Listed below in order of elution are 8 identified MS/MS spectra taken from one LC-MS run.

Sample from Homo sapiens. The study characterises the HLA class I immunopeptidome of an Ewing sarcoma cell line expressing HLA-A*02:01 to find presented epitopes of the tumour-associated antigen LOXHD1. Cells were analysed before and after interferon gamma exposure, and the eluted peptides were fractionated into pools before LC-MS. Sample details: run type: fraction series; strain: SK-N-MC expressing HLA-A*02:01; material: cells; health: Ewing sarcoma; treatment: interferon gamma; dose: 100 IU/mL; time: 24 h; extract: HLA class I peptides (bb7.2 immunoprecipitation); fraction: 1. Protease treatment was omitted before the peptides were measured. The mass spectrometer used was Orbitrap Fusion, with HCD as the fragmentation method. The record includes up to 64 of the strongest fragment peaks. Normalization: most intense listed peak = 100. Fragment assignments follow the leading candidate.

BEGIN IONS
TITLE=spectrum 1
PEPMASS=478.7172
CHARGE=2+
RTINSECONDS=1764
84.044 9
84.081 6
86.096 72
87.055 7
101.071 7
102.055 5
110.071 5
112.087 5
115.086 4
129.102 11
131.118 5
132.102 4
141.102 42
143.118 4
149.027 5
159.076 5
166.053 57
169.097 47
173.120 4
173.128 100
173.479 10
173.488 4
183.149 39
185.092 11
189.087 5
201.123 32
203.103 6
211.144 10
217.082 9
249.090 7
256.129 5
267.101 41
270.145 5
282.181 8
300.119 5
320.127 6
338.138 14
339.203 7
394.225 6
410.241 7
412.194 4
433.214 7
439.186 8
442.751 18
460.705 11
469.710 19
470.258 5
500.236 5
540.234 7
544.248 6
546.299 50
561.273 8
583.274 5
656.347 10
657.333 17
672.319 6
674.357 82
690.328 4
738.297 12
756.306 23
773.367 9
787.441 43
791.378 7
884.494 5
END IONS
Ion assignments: 166.053 y1 +M[+15.9949]; 267.101 y2 +T; 338.138 y3 +A; 439.186 y4 +T; 540.234 y5 +T; 756.306 y7 +SE; 201.123 b2 +SL; 690.328 b7; 791.378 b8 +T; 203.103 y2-CH4SO; 249.090 y2-H2O; 320.127 y3-H2O; 738.297 y7-H2O; 270.145 b3-H2O; 500.236 b5-H2O; 672.319 b7-H2O; 773.367 b8-H2O; 173.128 a2; 469.710 parent-H2O++; 189.087 SE-CO internal; 217.082 SE internal; 84.044 imm E-H2O; 86.096 imm L/I; 102.055 imm E
Top candidate: SLSETTATM[+15.9949]
Certainty: 99%

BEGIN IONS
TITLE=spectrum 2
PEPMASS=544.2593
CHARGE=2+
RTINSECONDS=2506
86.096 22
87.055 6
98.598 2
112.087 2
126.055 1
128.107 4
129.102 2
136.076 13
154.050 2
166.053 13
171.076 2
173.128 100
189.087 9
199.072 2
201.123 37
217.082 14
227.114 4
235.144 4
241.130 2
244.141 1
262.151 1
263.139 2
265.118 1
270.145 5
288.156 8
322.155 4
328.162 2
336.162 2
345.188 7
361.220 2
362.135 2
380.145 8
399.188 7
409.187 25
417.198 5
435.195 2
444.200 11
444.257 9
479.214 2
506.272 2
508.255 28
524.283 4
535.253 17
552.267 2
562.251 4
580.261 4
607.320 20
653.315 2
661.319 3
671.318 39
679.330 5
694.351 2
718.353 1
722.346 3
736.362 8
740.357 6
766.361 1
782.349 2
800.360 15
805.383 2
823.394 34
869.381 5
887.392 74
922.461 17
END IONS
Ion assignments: 166.053 y1 +M[+15.9949]; 322.155 y2 +R; 409.187 y3 +S; 508.255 y4 +V; 671.318 y5 +Y; 336.162 y5++; 800.360 y6 +E; 887.392 y7 +S; 444.200 y7++; 201.123 b2 +SL; 288.156 b3 +S; 417.198 b4 +E; 580.261 b5 +Y; 679.330 b6 +V; 766.361 b7 +S; 922.461 b8 +R; 345.188 y3-CH4SO; 444.257 y4-CH4SO; 607.320 y5-CH4SO; 736.362 y6-CH4SO; 782.349 y6-H2O; 823.394 y7-CH4SO; 869.381 y7-H2O; 435.195 y7-H2O++; 270.145 b3-H2O; 399.188 b4-H2O; 562.251 b5-H2O; 661.319 b6-H2O; 173.128 a2; 552.267 a5; 535.253 parent-H2O++; 189.087 SE-CO internal; 199.072 SE-H2O internal; 217.082 SE internal; 235.144 YV-CO internal; 244.141 SR internal; 263.139 YV internal; 362.135 SEY-H2O internal; 380.145 SEY internal; 479.214 SEYV internal; 506.272 YVSR internal; 86.096 imm L/I; 112.087 imm R-NH3; 136.076 imm Y
Top candidate: SLSEYVSRM[+15.9949]
Certainty: 99%

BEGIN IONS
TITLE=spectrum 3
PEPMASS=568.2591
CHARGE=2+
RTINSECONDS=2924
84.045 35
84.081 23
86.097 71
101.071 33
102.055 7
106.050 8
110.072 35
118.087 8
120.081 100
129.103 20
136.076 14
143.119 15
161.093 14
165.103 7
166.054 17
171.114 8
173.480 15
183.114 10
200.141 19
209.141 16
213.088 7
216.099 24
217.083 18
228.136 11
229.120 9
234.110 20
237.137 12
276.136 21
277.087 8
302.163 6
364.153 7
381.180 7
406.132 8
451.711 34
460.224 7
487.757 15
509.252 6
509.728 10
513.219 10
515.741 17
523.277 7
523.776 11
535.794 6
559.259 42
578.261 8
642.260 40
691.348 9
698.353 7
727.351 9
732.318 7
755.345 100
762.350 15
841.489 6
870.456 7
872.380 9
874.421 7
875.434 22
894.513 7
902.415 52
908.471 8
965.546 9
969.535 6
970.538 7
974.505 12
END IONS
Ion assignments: 106.050 y1 +S; 234.110 y2 +Q; 381.180 y3 +F; 237.137 b2 +HV; 513.219 b4 +M[+15.9949]E; 642.260 b5 +E; 755.345 b6 +L; 902.415 b7 +F; 451.711 b7++; 515.741 b8++ +Q; 216.099 y2-H2O; 217.083 y2-NH3; 364.153 y3-NH3; 578.261 b5-CH4SO; 691.348 b6-CH4SO; 209.141 a2; 727.351 a6; 874.421 a7; 559.259 parent-H2O++; 276.136 FQ internal; 277.087 M[+15.9949]E internal; 406.132 M[+15.9949]EE internal; 84.045 imm E-H2O; 86.097 imm L/I; 101.071 imm Q; 102.055 imm E; 110.072 imm H; 120.081 imm F
Top candidate: HVM[+15.9949]EELFQS
Certainty: 99%

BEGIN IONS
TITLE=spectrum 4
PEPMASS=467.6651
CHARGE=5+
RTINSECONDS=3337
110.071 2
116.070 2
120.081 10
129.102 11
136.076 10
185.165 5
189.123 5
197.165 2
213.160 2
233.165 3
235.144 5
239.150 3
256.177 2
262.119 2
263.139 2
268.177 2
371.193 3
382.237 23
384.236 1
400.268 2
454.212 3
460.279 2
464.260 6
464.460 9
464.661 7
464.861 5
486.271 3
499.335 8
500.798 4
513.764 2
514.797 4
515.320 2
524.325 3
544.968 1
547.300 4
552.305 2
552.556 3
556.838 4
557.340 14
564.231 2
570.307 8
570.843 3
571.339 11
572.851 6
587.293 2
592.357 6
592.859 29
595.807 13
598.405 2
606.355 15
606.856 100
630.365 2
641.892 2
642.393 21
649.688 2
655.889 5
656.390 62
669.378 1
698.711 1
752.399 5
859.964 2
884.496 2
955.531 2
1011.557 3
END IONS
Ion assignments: 116.070 y1 +P; 400.268 y3 +RK; 499.335 y4 +V; 598.405 y5 +V; 572.851 y9++; 382.237 y9+++; 630.365 y10++ +D; 752.399 y12++ +ED; 859.964 y14++ +SK; 595.807 b10++; 486.271 b4-NH3; 587.293 b10-NH3++; 464.260 parent-NH3^5; 384.236 VRQ internal; 547.300 VRQY internal; 120.081 imm F; 136.076 imm Y; 464.460 parent-NH3^5 13C; 464.661 parent-NH3^5 13C2; 464.861 parent-NH3^5 13C3
Top candidate: KLFNLSKEDDVRQYVVRKP
Certainty: 90%

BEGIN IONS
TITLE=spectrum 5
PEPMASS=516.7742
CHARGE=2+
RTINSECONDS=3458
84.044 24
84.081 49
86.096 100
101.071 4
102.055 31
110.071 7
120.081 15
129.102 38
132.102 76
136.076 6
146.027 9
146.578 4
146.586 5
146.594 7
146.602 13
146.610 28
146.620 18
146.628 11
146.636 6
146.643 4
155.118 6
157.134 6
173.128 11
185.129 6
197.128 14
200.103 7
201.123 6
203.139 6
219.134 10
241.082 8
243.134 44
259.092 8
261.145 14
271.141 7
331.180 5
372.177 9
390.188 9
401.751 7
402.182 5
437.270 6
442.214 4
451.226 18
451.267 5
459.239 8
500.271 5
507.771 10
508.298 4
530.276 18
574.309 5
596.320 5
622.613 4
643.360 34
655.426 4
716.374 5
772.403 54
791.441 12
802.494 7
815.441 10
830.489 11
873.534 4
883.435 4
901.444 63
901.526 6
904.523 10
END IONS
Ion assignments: 132.102 y1 +L; 261.145 y2 +E; 390.188 y3 +E; 574.309 y5 +AL; 331.180 b3 +KMA; 459.239 b4 +Q; 530.276 b5 +A; 643.360 b6 +L; 772.403 b7 +E; 901.444 b8 +E; 451.226 b8++; 243.134 y2-H2O; 372.177 y3-H2O; 442.214 b4-NH3; 883.435 b8-H2O; 507.771 parent-H2O++; 157.134 AL-CO internal; 185.129 AL internal; 200.103 AQ internal; 241.082 EE-H2O internal; 259.092 EE internal; 271.141 AQA internal; 402.182 MAQA internal; 84.044 imm E-H2O; 84.081 imm K-NH3; 86.096 imm L/I; 101.071 imm Q; 102.055 imm E
Top candidate: KMAQALEEL
Certainty: 99%

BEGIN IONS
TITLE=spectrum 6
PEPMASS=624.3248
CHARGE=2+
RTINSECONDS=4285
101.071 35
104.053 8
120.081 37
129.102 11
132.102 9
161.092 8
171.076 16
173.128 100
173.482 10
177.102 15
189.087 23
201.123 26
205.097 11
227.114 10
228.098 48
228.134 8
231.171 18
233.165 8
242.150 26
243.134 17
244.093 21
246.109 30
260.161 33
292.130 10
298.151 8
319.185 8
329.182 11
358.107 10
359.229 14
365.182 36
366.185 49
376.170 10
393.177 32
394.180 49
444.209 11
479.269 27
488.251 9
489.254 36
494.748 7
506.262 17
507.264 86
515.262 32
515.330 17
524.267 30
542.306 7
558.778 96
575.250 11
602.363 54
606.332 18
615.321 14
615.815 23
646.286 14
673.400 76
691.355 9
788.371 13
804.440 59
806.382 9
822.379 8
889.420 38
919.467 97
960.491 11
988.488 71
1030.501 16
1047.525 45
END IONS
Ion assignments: 132.102 y1 +L; 260.161 y2 +Q; 359.229 y3 +V; 515.330 y4 +R; 602.363 y5 +S; 673.400 y6 +A; 804.440 y7 +M; 919.467 y8 +D; 1047.525 y9 +Q; 524.267 y9++; 201.123 b2 +SL; 329.182 b3 +Q; 444.209 b4 +D; 575.250 b5 +M; 646.286 b6 +A; 889.420 b8 +SR; 988.488 b9 +V; 494.748 b9++; 558.778 b10++ +Q; 242.150 y2-H2O; 243.134 y2-NH3; 1030.501 y9-NH3; 515.262 y9-H2O++; 173.128 a2; 960.491 a9; 615.321 parent-H2O++; 615.815 parent-NH3++; 228.134 VQ internal; 244.093 QD internal; 101.071 imm Q; 104.053 imm M
Top candidate: SLQDMASRVQL
Certainty: 99%

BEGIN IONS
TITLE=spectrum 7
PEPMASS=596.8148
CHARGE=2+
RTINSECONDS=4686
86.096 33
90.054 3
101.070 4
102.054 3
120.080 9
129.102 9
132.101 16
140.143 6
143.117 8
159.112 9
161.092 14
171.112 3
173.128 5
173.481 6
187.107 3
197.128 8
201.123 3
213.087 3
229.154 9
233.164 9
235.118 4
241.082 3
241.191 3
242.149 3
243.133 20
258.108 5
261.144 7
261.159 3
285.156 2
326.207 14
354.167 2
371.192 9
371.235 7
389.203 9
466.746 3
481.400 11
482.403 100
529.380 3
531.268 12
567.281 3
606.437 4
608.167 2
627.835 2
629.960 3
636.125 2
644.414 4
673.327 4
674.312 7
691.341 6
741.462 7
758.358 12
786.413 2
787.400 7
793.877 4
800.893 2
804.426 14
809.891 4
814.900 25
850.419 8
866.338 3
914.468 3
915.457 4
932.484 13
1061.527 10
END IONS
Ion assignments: 132.101 y1 +L; 261.144 y2 +E; 389.203 y3 +Q; 261.159 b2 +FI; 691.341 b7; 804.426 b8 +I; 932.484 b9 +Q; 1061.527 b10 +E; 243.133 y2-H2O; 371.192 y3-H2O; 673.327 b7-H2O; 674.312 b7-NH3; 786.413 b8-H2O; 787.400 b8-NH3; 914.468 b9-H2O; 915.457 b9-NH3; 233.164 a2; 285.156 IGN internal; 86.096 imm L/I; 101.070 imm Q; 102.054 imm E; 120.080 imm F
Top candidate: FIGNSTAIQEL
Certainty: 99%

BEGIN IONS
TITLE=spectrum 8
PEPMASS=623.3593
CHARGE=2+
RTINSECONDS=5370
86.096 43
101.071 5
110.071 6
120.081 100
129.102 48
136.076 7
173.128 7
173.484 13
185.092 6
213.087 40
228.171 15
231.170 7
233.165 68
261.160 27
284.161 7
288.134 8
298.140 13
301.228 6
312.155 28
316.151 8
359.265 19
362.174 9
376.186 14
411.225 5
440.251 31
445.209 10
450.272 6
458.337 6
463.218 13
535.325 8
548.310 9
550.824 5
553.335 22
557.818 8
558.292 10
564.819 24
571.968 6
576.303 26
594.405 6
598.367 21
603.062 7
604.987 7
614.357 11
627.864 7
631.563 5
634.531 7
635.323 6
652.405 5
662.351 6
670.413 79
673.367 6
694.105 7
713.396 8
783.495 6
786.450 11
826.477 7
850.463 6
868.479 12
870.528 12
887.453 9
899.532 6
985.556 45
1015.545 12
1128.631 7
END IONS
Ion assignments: 231.170 y2 +IV; 359.265 y3 +K; 458.337 y4 +V; 670.413 y6 +PD; 783.495 y7 +L; 870.528 y8 +S; 985.556 y9 +D; 261.160 b2 +FL; 376.186 b3 +D; 463.218 b4 +S; 576.303 b5 +L; 887.453 b8 +PDV; 1015.545 b9 +K; 1128.631 b10 +I; 564.819 b10++; 652.405 y6-H2O; 445.209 b4-H2O; 558.292 b5-H2O; 233.165 a2; 548.310 a5; 614.357 parent-H2O++; 185.092 PD-CO internal; 213.087 PD internal; 228.171 VK internal; 298.140 LDS-H2O internal; 312.155 PDV internal; 316.151 LDS internal; 440.251 PDVK internal; 553.335 PDVKI internal; 86.096 imm L/I; 120.081 imm F
Top candidate: FLDSLPDVKIV
Certainty: 99%